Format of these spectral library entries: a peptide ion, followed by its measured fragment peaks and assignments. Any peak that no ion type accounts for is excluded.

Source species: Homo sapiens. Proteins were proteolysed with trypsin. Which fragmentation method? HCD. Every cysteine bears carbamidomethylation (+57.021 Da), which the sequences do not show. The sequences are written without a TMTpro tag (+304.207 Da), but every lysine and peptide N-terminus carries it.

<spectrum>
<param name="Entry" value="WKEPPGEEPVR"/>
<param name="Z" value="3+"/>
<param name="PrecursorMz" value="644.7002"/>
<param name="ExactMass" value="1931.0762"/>
<peakList>
<ion mz="175.119" intensity="314" assignment="y1"/>
<ion mz="305.215" intensity="128" assignment="tag ion"/>
<ion mz="354.213" intensity="114" assignment="y3-NH3"/>
<ion mz="371.240" intensity="362" assignment="y3"/>
<ion mz="462.303" intensity="53" assignment="b2 2+"/>
<ion mz="463.300" intensity="83" assignment="a1"/>
<ion mz="491.294" intensity="95" assignment="b1"/>
<ion mz="500.282" intensity="192" assignment="y4"/>
<ion mz="510.219" intensity="99" assignment="int(PPGEE)"/>
<ion mz="526.824" intensity="215" assignment="b3 2+"/>
<ion mz="686.345" intensity="58" assignment="y6"/>
<ion mz="716.909" intensity="78" assignment="b7 2+"/>
<ion mz="721.400" intensity="55" assignment="y10 2+"/>
<ion mz="781.429" intensity="111" assignment="b8 2+"/>
<ion mz="783.397" intensity="166" assignment="y7"/>
<ion mz="863.424" intensity="132" assignment="y8-NH3"/>
<ion mz="880.450" intensity="999" assignment="y8"/>
<ion mz="1009.493" intensity="103" assignment="y9"/>
</peakList>
</spectrum>
Probability: 0.99

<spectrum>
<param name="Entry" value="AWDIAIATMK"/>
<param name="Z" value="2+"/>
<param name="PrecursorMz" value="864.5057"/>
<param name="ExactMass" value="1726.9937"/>
<peakList>
<ion mz="305.216" intensity="199" assignment="tag ion"/>
<ion mz="348.258" intensity="170" assignment="a1"/>
<ion mz="376.253" intensity="486" assignment="b1"/>
<ion mz="415.197" intensity="43" assignment="int(WDI)"/>
<ion mz="451.322" intensity="360" assignment="y1"/>
<ion mz="486.235" intensity="46" assignment="int(WDIA)"/>
<ion mz="534.336" intensity="74" assignment="a2"/>
<ion mz="562.332" intensity="133" assignment="b2"/>
<ion mz="582.362" intensity="204" assignment="y2"/>
<ion mz="677.359" intensity="999" assignment="b3"/>
<ion mz="683.409" intensity="331" assignment="y3"/>
<ion mz="754.446" intensity="445" assignment="y4"/>
<ion mz="762.448" intensity="76" assignment="a4"/>
<ion mz="790.443" intensity="462" assignment="b4"/>
<ion mz="833.483" intensity="45" assignment="a5"/>
<ion mz="861.480" intensity="805" assignment="b5"/>
<ion mz="867.530" intensity="180" assignment="y5"/>
<ion mz="938.569" intensity="212" assignment="y6"/>
<ion mz="946.571" intensity="47" assignment="a6"/>
<ion mz="974.564" intensity="336" assignment="b6"/>
<ion mz="1045.600" intensity="196" assignment="b7"/>
<ion mz="1051.651" intensity="111" assignment="y7"/>
<ion mz="1128.639" intensity="79" assignment="b8-H2O"/>
<ion mz="1146.647" intensity="83" assignment="b8"/>
<ion mz="1166.678" intensity="63" assignment="y8"/>
<ion mz="1352.761" intensity="66" assignment="y9"/>
</peakList>
</spectrum>
Probability: 0.99